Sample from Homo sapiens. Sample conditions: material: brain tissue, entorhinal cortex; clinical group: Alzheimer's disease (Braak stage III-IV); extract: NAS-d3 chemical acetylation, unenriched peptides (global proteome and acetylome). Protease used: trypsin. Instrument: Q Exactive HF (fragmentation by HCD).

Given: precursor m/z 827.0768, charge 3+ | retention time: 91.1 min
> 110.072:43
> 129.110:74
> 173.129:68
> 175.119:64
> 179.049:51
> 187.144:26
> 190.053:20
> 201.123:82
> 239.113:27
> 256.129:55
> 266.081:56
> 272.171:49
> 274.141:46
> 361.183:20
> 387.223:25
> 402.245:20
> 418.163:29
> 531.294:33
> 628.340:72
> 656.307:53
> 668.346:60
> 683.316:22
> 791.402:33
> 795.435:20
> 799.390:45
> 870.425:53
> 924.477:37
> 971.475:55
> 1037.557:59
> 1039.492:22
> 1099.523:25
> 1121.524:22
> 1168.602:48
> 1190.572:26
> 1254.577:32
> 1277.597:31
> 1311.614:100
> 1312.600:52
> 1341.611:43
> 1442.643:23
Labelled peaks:
175.119 → y1 +R
402.245 → y3 +VQ
531.294 → y4 +E
668.346 → y5 +H
799.390 → y6 +M
870.425 → y7 +A
971.475 → y8 +T
1099.523 → y9 +Q
1311.614 → y11 +PD
656.307 → y11(2+)
1442.643 → y12 +M
274.141 → b3 +SSV
387.223 → b4 +L
795.435 → b8
924.477 → b9 +E
1037.557 → b10 +L
1168.602 → b11 +M
1039.492 → b19(2+)
256.129 → b3-H2O
173.129 → internal-VT-CO
201.123 → internal-VT
239.113 → internal-TH
110.072 → imm(H)
Proposed peptide: SSVLVTHAELMPDQTAMHEVQR (99%)
Mods: none | Elemental formula: C104H171N31O35S2 | Calculated monoisotopic mass: 2478.1995 Da | Bond coverage: 14 of 21 | Source protein: DmX-like protein 2 (DMXL2, Q8TDJ6) | Protein positions: 325-346 | Protein's organism: Homo sapiens | Precursor neutral mass: 2478.209 Da